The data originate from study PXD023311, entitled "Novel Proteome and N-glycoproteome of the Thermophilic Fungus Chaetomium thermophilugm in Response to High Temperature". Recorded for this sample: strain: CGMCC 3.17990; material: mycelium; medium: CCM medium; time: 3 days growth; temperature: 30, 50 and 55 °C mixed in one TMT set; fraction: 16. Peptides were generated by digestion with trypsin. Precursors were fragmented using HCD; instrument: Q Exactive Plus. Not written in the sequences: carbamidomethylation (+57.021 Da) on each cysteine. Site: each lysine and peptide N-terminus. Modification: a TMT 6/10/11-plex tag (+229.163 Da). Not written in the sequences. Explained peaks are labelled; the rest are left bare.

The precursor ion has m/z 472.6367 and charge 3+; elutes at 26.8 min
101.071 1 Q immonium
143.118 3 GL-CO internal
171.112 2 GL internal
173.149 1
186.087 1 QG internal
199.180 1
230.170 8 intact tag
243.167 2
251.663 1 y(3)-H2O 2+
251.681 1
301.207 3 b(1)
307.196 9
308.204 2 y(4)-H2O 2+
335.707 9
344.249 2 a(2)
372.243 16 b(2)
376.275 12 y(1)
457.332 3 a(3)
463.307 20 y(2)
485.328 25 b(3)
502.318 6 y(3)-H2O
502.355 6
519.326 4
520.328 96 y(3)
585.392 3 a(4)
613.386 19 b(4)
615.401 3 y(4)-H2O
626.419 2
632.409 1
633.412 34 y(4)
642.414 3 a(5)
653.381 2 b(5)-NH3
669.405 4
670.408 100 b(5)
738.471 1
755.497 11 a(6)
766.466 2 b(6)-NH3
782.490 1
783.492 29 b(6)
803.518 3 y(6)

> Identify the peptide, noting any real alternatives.
AALQGLLGSK
Chance of being right: 99%